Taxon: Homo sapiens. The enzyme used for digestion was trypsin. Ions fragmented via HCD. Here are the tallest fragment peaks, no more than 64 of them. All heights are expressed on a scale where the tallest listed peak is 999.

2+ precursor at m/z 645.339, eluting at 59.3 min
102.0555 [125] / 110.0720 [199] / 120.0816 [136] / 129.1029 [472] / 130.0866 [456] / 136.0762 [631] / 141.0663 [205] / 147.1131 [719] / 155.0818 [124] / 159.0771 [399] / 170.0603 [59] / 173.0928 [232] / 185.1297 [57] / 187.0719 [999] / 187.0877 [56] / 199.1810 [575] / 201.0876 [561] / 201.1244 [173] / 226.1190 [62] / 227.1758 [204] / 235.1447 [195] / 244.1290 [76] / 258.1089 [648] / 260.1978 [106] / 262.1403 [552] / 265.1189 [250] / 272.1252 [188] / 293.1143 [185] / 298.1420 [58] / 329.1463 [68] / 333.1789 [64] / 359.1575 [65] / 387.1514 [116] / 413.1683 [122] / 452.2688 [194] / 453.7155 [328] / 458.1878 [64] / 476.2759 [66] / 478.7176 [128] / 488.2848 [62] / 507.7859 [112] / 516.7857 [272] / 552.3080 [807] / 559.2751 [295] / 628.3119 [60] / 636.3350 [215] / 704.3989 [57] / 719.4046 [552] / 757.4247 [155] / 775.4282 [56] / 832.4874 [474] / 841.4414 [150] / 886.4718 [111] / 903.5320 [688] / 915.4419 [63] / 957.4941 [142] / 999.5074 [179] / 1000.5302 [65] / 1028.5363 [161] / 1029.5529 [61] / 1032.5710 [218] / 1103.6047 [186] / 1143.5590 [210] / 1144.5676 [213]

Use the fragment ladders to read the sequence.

From precursor m/z 645.339 and charge 2+, the neutral mass comes to 1288.663 Da.

Reading the y ions from the C-terminus, with water plus a proton (19.018) as the start:
y1 147.1131: +128.0953 = K
y2 262.1403: +115.0272 = D
y4 476.2759: +214.1356 = a gap that could be L/I + T
y6 719.4046: +243.1287 = a gap that could be D + K, or R + S
y7 832.4874: +113.0828 = L/I
y8 903.5320: +71.0446 = A
y9 1032.5710: +129.0390 = E
y10 1103.6047: +71.0337 = A
Taking the last y ion from MH+ leaves 186.07 = a gap that could be W, or A + D, or E + G

With a proton (1.007) as the starting point, the b ladder from the N-terminus reads:
b(n) 187.0719: +186.0646 = a gap that could be W, or A + D, or E + G
b(n) 258.1089: +71.0370 = A
b(n) 387.1514: +129.0425 = E
b(n) 458.1878: +71.0364 = A
b(n) 915.4419: +457.2541 = unidentified residues
b(n) 1028.5363: +113.0944 = L/I
b(n) 1143.5590: +115.0227 = D
From the final b ion to the whole peptide (MH+ minus water): 128.10 = K

Given the precursor mass, the b ion at 915.4419 and the y ion at 476.2759 break bonds that are 101.04 apart: T

From these steps alone: {186.0646}AEAL{243.1287}TLDK. L stands for leucine or isoleucine, which have the same mass.

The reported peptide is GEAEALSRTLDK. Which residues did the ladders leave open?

- GE: calculated 186.064, observed 186.0646
- SR: calculated 243.133, observed 243.1287
Its calculated mass is 1288.662 Da, and the precursor gives 1288.663.

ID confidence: firm
Fragment assignments:
102.0555 → Imm-E
129.1029 → y1-H2O+
130.0866 → y1-NH3+
147.1131 → y1+
159.0771 → a2+
173.0928 → internal EA-CO
185.1297 → internal AL
187.0719 → b2+
201.0876 → internal EA
201.1244 → internal LS
244.1290 → y2-H2O+
258.1089 → b3+
262.1403 → y2+
272.1252 → internal AEA
359.1575 → a4+
387.1514 → b4+
452.2688 → y8++
458.1878 → b5+
476.2759 → y4+
507.7859 → y9-H2O++
516.7857 → y9++
552.3080 → y10++
636.3350 → precursor-H2O++
719.4046 → y6+
832.4874 → y7+
903.5320 → y8+
915.4419 → b9+
1028.5363 → b10+
1032.5710 → y9+
1103.6047 → y10+
1143.5590 → b11+
1144.5676 → b11+ isotope